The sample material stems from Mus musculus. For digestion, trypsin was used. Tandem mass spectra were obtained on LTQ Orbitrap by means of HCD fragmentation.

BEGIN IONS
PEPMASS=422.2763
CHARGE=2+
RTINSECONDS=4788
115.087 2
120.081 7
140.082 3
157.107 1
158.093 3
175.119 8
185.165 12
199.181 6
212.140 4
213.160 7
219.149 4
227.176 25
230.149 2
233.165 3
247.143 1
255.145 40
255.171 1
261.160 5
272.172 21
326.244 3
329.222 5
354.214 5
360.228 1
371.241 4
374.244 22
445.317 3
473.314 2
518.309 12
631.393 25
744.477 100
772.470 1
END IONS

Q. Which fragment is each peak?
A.
* 744.477 = y6
* 255.145 = y2-NH3
* 631.393 = y5
* 227.176 = internal-LL
* 374.244 = internal-LLF
* 272.172 = y2
* 185.165 = a2
* 518.309 = y4
* 175.119 = y1
* 213.160 = b2
* 120.081 = imm. F
* 199.181 = internal-LL-CO
* 261.160 = internal-LF
* 354.214 = y3-NH3
* 219.149 = internal-FV-CO
* 371.241 = y3
* 326.244 = b3
* 158.093 = y1-NH3
* 445.317 = a4
* 233.165 = internal-LF-CO
* 473.314 = b4
* 360.228 = internal-LFV
* 247.143 = internal-FV
* 157.107 = y1-H2O

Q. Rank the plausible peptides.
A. [Dimethyl]-ALLFVPR
Conf.: 90%
Lower-ranked matches: nothing close

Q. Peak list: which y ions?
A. y1, y2, y3, y4, y5 and y6.

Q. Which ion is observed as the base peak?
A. Assignment for m/z 744.477: y6, i.e. the last 6 residues (LLFVPR), charge 1+.

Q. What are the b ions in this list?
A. b2, b3 and b4.

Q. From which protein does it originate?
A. Heat shock protein HSP 90-alpha (Hsp90aa1, P07901), residues 340 to 346.